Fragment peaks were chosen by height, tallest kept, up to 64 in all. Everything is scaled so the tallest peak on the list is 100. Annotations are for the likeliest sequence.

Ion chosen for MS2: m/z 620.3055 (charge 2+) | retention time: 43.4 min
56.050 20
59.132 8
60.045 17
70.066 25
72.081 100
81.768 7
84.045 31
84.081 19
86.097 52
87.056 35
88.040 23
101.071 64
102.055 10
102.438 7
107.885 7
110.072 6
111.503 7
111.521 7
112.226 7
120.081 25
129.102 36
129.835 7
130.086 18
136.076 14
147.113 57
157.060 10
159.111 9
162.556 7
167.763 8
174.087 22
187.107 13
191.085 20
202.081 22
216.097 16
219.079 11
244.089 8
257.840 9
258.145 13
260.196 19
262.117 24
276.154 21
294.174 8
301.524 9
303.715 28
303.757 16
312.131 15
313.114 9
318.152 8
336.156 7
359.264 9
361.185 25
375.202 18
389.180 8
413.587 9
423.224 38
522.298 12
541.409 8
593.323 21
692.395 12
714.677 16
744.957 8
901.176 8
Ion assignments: 147.113 (y1); 276.154 (y2); 423.224 (y3); 522.298 (y4); 593.323 (y5); 692.395 (y6); 202.081 (b2); 129.102 (y1-H2O); 130.086 (y1-NH3); 258.145 (y2-H2O); 312.131 (b3-H2O); 313.114 (b3-NH3); 87.056 (a1); 174.087 (a2); 60.045 (immonium S); 72.081 (immonium V); 84.045 (immonium E-H2O); 84.081 (immonium K-NH3); 101.071 (immonium Q); 102.055 (immonium E); 120.081 (immonium F)
Possible sequences:
* NSQAM(+15.99)VAVFEK, confident, 99%
Chemical formula: C53H86N14O18S
Theoretical neutral mass: 1238.5965 Da
Precursor mass error: -0.1 ppm
Share of listed intensity explained: 53%
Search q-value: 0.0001
Protein: Serine hydroxymethyltransferase (glyA, A0ABN9YRX7)
Location: 287-297
Neutral mass: 1238.596 Da

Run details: The sample derives from Fructobacillus tropaeoli. Experimental condition: strain: CRL 2034; material: cell-free extract; medium: MRSf; time: 24 h growth; extract: size-exclusion chromatography selenium peak fraction, trypsin digest. Proteolytic enzyme: trypsin. Peptides were fragmented with HCD and the spectra were recorded on Q Exactive HF.